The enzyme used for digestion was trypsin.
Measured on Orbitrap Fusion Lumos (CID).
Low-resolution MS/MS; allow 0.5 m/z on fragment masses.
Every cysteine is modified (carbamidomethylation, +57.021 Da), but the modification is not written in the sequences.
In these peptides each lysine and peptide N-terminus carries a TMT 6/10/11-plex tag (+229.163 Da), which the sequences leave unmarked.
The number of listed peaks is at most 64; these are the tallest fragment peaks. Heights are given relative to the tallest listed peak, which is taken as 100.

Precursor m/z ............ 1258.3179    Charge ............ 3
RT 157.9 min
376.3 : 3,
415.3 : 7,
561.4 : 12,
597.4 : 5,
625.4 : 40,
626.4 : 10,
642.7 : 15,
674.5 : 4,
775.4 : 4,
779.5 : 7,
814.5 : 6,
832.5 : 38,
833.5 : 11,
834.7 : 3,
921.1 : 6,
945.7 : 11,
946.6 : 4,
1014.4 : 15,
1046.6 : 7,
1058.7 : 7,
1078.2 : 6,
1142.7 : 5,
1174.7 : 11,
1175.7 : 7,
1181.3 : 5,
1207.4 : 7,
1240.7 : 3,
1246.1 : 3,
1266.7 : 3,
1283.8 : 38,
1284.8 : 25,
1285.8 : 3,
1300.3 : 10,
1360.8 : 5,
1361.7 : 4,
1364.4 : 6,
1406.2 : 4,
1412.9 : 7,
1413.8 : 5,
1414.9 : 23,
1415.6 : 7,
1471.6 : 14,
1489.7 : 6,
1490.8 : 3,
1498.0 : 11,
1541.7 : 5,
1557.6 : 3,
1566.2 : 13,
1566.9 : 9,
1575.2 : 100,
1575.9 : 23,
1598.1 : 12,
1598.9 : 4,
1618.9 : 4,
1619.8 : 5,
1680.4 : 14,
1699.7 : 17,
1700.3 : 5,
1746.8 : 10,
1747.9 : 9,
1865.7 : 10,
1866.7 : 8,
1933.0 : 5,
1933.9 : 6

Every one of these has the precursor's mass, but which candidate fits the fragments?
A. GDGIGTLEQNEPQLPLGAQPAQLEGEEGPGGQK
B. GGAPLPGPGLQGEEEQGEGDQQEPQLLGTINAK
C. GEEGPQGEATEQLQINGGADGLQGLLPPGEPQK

GGAPLPGPGLQGEEEQGEGDQQEPQLLGTINAK (B). Count the b and y ions that match: 3 for A, 30 for B and 2 for C.

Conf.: secure
Explained peaks:
mz,ion
376.3,y1 +K
561.4,y3 +NA
674.5,y4 +I
775.4,y5 +T
832.5,y6 +G
945.7,y7 +L
1058.7,y8 +L
1283.8,y10 +PQ
642.7,y10²⁺
1412.9,y11 +E
921.1,y15²⁺
1014.4,y17²⁺ +GE
1078.2,y18²⁺ +Q
1142.7,y19²⁺ +E
1207.4,y20²⁺ +E
1300.3,y22²⁺ +GE
1364.4,y23²⁺ +Q
1498.0,y26²⁺ +PGL
1575.2,y28²⁺ +PG
415.3,b3 +GGA
625.4,b5 +PL
779.5,b7 +PG
1046.6,b10 +PGL
1174.7,b11 +Q
1360.8,b13 +GE
1618.9,b15 +EE
1746.8,b16 +Q
1933.0,b18 +GE
1181.3,b22²⁺
1414.9,b26²⁺
1471.6,b27²⁺ +L
1699.7,b32²⁺
814.5,y6-H2O
1266.7,y10-NH3
597.4,a5
626.4,b5 13C
833.5,y6 13C
946.6,y7 13C
1175.7,b11 13C
1284.8,y10 13C
1361.7,b13 13C
1413.8,y11 13C
1619.8,b15 13C
1747.9,b16 13C
1933.9,b18 13C